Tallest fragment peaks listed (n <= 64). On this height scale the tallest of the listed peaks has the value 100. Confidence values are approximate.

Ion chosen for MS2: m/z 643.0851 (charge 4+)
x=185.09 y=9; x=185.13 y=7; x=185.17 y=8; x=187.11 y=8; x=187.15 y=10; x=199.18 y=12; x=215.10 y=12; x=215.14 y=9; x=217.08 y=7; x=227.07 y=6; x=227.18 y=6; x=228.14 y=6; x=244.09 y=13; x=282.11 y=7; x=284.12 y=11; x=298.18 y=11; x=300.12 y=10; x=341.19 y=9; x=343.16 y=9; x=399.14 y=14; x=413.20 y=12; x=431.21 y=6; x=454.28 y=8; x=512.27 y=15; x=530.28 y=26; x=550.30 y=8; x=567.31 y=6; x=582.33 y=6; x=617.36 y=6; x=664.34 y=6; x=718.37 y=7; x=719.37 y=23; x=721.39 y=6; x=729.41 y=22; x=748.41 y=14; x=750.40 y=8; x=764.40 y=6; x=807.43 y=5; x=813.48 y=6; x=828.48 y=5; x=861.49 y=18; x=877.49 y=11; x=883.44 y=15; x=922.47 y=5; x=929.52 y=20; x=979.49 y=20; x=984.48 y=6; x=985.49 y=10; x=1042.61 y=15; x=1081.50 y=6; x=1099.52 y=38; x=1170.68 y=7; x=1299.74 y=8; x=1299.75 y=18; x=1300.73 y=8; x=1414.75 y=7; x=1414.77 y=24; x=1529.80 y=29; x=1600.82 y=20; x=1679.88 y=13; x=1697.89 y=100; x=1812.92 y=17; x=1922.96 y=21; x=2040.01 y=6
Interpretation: VDTTLVQDPADN[Deamidated]EKLTVFQLGHK
Est. probability: 95%
PTMs: deamidation on N12
Molecular formula: C113H181N29O39
Calculated monoisotopic mass: 2568.3071 Da
Bond coverage: 17 of 22
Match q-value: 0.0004
Protein's organism: Sordaria macrospora
Neutral mass: 2568.311 Da
Matched peaks: y15+ = 1697.89, y13+ = 1529.80, b5+ = 530.28, y12+ = 1414.77, y6+ = 729.41, y17-H2O+ = 1922.96, y8+ = 929.52, y14+ = 1600.82, y16+ = 1812.92, b5-H2O+ = 512.27, y9+ = 1042.61, internal QD = 244.09, y15-H2O+ = 1679.88, b2+ = 215.10, internal DPA = 284.12, b18-H2O++ = 985.49, internal TL-CO = 187.15, internal VQD = 343.16, internal TL = 215.14, y3+ = 341.19, y11+ = 1299.74, y4+ = 454.28, a2+ = 187.11, y19+++ = 718.37, internal DT = 217.08, y10+ = 1170.68, internal DTTL = 431.21, y5+ = 582.33, internal VQ = 228.14, y18+ = 2040.01, y7+ = 828.48

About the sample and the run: The sample is from Sordaria macrospora. Experimental condition: material: mycelium; medium: Sordaria Westergaard's medium with 50 nM biotin and 40 mg/L arginine; time: 4 days growth; treatment: biotin boost 10 µM, 30 min; extract: biotin affinity purification (Strep-Tactin). The digesting enzyme was trypsin. Data were collected on Q Exactive HF. Processing: isotope clusters collapsed and converted to charge 1; other peaks left as measured.